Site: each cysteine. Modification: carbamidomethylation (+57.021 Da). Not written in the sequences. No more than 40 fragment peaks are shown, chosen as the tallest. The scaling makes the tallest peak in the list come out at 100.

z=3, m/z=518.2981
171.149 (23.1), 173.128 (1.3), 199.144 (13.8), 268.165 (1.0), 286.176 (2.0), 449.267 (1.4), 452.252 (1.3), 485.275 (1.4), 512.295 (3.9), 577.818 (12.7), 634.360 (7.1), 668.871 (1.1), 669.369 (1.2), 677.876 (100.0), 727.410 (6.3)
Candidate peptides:
- VVSIEQGGLLRPER (90%)
Elemental formula: C67H117N21O21
Neutral mass: 1551.872 Da
Ions assigned:
y8(2+) 449.267
y10(2+) 577.818
y11(2+) 634.360
y12(2+) 677.876
y12(3+) 452.252
y13(2+) 727.410
y13(3+) 485.275
b2 199.144
b3 286.176
y12-H2O(2+) 668.871
y12-NH3(2+) 669.369
b3-H2O 268.165
a2 171.149
parent-H2O(3+) 512.295

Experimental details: Sample conditions: run type: standard. Fragmentation by HCD. Material: synthetic peptides.